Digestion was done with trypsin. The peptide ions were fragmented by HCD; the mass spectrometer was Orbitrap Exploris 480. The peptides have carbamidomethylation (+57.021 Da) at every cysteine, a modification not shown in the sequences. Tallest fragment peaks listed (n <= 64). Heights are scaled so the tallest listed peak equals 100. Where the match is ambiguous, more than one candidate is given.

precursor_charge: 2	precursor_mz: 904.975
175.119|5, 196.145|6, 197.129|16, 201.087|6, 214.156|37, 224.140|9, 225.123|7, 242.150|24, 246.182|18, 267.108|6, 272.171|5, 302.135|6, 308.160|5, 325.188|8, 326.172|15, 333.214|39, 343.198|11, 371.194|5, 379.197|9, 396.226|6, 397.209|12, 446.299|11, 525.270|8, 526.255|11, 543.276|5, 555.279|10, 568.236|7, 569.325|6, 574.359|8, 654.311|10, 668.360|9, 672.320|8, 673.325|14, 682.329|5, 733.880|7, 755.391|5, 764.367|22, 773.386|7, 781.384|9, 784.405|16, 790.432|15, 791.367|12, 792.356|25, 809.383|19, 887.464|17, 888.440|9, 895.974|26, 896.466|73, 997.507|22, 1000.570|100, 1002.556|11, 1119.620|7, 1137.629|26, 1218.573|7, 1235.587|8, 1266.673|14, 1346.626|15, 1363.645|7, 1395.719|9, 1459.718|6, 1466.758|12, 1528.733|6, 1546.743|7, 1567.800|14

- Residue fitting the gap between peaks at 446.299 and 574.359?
  The distance between the peaks is 128.060, which fits the residue mass of glutamine (Q), 128.059.

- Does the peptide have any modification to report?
  No.

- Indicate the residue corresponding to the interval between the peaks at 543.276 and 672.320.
  The two peaks differ by 129.044; this matches glutamate (E), residue mass 129.043.

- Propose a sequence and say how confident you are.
  1. QLTAEEHPLSEQISVK (0.99)

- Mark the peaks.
  201.087 -> internal AE; 214.156 -> a2; 224.140 -> b2-H2O; 225.123 -> b2-NH3; 242.150 -> b2; 246.182 -> y2; 267.108 -> internal EH; 302.135 -> internal TAE; 325.188 -> b3-H2O; 326.172 -> b3-NH3; 333.214 -> y3; 343.198 -> b3; 371.194 -> internal EQI; 396.226 -> b4-H2O; 397.209 -> b4-NH3; 446.299 -> y4; 525.270 -> b5-H2O; 526.255 -> b5-NH3; 543.276 -> b5; 555.279 -> internal PLSEQ; 569.325 -> y10 2+; 574.359 -> y5; 654.311 -> b6-H2O; 668.360 -> internal PLSEQI; 672.320 -> b6; 673.325 -> b12-H2O 2+; 682.329 -> b12 2+; 733.880 -> y13 2+; 773.386 -> b14-H2O 2+; 781.384 -> a7; 784.405 -> y14 2+; 790.432 -> y7; 791.367 -> b7-H2O; 792.356 -> b7-NH3; 809.383 -> b7; 895.974 -> parent-H2O 2+; 896.466 -> parent-NH3 2+; 1000.570 -> y9; 1119.620 -> y10-H2O; 1137.629 -> y10; 1218.573 -> b11-NH3; 1235.587 -> b11; 1266.673 -> y11; 1346.626 -> b12-NH3; 1363.645 -> b12; 1395.719 -> y12; 1459.718 -> b13-NH3; 1466.758 -> y13; 1546.743 -> b14-NH3; 1567.800 -> y14

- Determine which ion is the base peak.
  m/z 1000.570 is assigned as y9, that is, the last 9 residues (PLSEQISVK), charge 1+.

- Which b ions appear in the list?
  b2, b3, b5, b6, b7, b11 and b12.

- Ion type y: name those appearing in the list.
  y2, y3, y4, y5, y7, y9, y10, y11, y12, y13 and y14.

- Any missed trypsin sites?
  Missed cleavages: none.